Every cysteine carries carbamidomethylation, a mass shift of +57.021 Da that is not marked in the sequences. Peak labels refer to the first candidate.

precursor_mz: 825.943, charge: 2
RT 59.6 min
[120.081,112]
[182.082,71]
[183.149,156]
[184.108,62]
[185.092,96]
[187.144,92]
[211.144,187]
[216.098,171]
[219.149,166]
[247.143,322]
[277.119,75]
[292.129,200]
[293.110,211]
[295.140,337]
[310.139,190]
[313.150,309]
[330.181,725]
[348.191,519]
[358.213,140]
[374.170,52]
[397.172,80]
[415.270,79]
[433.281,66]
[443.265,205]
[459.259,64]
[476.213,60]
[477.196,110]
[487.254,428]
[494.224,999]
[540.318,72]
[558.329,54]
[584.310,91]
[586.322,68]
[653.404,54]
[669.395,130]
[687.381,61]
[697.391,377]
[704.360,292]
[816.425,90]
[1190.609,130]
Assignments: 182.08 = y1, 310.14 = y2, 397.17 = y3, 494.22 = y4, 704.36 = y6, 1190.61 = y10, 247.14 = b2, 348.19 = b3, 558.33 = b5, 292.13 = y2-18, 293.11 = y2-17, 476.21 = y4-18, 477.20 = y4-17, 330.18 = b3-18, 443.27 = b4-18, 540.32 = b5-18, 653.40 = b6-18, 219.15 = a2, 183.15 = internal IP-28, 185.09 = internal PS, 211.14 = internal IP, 216.10 = internal SQ, 277.12 = internal FE, 295.14 = internal PSQ-18, 313.15 = internal PSQ, 358.21 = internal PIF, 374.17 = internal FEP, 459.26 = internal FTIP, 487.25 = internal PIFE, 584.31 = internal PIFEP, 697.39 = internal PIFEPL, 120.08 = imm. F
Leading candidate: VFTIPIFEPLPSQY (confidence 99%)
Mods: none | Elemental formula: C82H119N15O21 | Theoretical neutral mass: 1649.8705 Da | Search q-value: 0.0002 | Protein match: Activating signal cointegrator 1 complex subunit 3 (ASCC3, Q8N3C0) | Protein's organism: Homo sapiens | Precursor neutral mass: 1649.871 Da | Stretches of unproven order: V1-F2, I6-E8, P9-L10

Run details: The material is from Homo sapiens. The study asks whether arginines in the RG-rich regions of the human RNA-binding protein PRRC2B are methylated. HA-tagged PRRC2B was immunoprecipitated from transfected HEK 293T cells, digested with chymotrypsin and analysed by LC-MS/MS to map methylated arginines. The sample: strain: HEK 293T; extract: chymotrypsin digest. The digest was prepared with chymotrypsin. Instrument: Q Exactive, HCD.